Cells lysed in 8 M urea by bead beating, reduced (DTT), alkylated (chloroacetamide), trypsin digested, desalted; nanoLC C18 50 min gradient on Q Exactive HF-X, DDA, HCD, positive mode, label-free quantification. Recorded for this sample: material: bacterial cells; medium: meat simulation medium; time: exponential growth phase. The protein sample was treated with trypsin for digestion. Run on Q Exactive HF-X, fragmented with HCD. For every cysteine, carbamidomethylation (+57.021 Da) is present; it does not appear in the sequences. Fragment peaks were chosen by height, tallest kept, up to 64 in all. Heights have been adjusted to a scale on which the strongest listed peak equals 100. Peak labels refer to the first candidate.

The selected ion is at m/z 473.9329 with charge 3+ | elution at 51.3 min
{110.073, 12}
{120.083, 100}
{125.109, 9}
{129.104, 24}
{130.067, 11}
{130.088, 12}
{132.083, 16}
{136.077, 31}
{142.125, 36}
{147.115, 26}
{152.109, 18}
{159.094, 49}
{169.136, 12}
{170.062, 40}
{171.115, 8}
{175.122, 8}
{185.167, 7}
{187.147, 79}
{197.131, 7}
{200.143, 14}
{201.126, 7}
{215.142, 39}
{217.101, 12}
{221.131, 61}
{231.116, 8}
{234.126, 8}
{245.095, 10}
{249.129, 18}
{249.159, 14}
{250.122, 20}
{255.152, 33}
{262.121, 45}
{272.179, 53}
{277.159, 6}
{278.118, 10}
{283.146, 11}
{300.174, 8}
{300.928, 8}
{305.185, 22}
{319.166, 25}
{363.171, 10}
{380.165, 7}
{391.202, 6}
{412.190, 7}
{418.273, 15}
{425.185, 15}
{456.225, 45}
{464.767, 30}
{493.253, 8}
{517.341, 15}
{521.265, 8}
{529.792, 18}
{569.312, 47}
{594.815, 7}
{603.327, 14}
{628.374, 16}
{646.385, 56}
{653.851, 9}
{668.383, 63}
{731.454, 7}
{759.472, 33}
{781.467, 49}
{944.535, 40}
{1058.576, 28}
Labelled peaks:
120.08,imm. F
187.15,a(2)+
668.38,y(6)+
221.13,TF-CO internal
781.47,y(7)+
569.31,y(5)+
262.12,FN internal
456.23,y(4)+
944.54,y(8)+
215.14,b(2)+
136.08,imm. Y
1058.58,y(9)+
147.12,y(1)+
319.17,y(3)+
129.10,y(1)-H2O+
250.12,NY-CO internal
529.79,y(9)++
249.13,TF internal
425.19,FNY internal
603.33,y(10)++
110.07,imm. H
130.09,y(1)-NH3+
278.12,NY internal
363.17,TFN internal
653.85,y(11)++
231.12,TF-H2O internal
234.13,FN-CO internal
594.82,y(10)-NH3++
197.13,b(2)-H2O+
277.16,YL internal
391.20,NYL internal
Putative peptide: LTFNYLVLHGDK
Reliability: secure
PTMs: none; Calculated mass: 1418.7558 Da; Bonds covered: 10 of 11; Organism: Carnobacterium maltaromaticum; Order taken from the database: G10-D11